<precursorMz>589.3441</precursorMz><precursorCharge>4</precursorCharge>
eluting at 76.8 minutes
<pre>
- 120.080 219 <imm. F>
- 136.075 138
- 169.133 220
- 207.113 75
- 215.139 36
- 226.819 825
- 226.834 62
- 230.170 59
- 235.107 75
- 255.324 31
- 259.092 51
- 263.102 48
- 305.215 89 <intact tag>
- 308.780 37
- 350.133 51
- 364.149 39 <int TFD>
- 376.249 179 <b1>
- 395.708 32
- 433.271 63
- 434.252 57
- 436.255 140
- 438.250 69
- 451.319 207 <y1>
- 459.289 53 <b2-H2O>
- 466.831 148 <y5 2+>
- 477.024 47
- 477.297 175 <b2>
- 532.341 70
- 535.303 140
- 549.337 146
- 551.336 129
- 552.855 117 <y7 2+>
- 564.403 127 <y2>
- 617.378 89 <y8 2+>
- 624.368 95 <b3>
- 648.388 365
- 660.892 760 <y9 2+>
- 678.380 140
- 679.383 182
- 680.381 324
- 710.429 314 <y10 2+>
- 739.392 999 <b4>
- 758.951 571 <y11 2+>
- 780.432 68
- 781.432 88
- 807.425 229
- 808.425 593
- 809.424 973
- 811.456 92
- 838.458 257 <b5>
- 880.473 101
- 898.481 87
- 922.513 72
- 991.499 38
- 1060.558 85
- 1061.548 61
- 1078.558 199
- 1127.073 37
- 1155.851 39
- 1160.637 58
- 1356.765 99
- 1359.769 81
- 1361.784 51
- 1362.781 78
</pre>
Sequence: [TMTpro]-ATFDVPVSEGDRLVLK[TMTpro]
P(correct): 0.99
Molecular formula: C94[13C]14H178N22[15N]4O31 | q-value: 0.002 | Source protein: DUF4097 domain-containing protein (Bd2093, Q6MLC0) | Organism: Bdellovibrio bacteriovorus | Residues the ladder does not order: G10-D11, R12-V14

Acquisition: Proteins were cut into peptides with trypsin. Instrument = Orbitrap Fusion Lumos.